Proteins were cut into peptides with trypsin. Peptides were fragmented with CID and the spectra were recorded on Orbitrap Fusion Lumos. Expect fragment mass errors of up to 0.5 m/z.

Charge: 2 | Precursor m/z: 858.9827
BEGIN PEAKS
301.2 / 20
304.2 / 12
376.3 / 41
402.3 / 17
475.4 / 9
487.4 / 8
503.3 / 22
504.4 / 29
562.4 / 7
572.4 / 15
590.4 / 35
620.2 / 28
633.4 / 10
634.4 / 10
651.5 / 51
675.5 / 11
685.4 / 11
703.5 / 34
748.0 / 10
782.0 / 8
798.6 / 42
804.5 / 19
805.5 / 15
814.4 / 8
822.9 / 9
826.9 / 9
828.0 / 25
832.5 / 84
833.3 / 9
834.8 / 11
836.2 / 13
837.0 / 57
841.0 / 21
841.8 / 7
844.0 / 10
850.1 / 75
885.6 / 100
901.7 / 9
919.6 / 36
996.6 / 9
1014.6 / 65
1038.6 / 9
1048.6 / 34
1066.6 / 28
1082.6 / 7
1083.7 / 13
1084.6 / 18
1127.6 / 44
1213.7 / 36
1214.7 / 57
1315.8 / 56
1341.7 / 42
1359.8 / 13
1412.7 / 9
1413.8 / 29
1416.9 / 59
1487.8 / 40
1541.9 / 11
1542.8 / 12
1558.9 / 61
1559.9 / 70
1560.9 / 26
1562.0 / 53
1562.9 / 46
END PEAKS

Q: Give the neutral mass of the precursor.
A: Evaluating 2 × (m/z − 1.00728) gives 1715.951 Da.

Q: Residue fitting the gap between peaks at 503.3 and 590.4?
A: The distance between the peaks is 87.1, which fits the residue mass of serine (S), 87.0.

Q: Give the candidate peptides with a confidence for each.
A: (tmt)-ATTSLESFFQK(tmt) - 0.99

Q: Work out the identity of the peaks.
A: 301.2 = b1 | 376.3 = y1 | 402.3 = b2 | 475.4 = a3 | 487.4 = y2-NH3 | 503.3 = b3 | 504.4 = y2 | 562.4 = a4 | 572.4 = b4-H2O | 590.4 = b4 | 633.4 = y3-H2O | 651.5 = y3 | 675.5 = a5 | 685.4 = b5-H2O | 703.5 = b5 | 798.6 = y4 | 804.5 = a6 | 832.5 = b6 | 850.1 = precursor-H2O++ | 885.6 = y5 | 919.6 = b7 | 996.6 = y6-H2O | 1014.6 = y6 | 1038.6 = a8 | 1048.6 = b8-H2O | 1066.6 = b8 | 1127.6 = y7 | 1213.7 = b9 | 1214.7 = y8 | 1315.8 = y9 | 1341.7 = b10 | 1416.9 = y10

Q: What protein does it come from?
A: DNA polymerase eta (POLH, Q9Y253), residues 476 to 486.

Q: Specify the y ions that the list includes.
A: y1, y2, y3, y4, y5, y6, y7, y8, y9 and y10.

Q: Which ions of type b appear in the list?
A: b1, b2, b3, b4, b5, b6, b7, b8, b9 and b10.

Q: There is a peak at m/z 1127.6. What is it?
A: The signal at m/z 1127.6 is annotated y7: the last 7 residues (LESFFQK), charge 1+.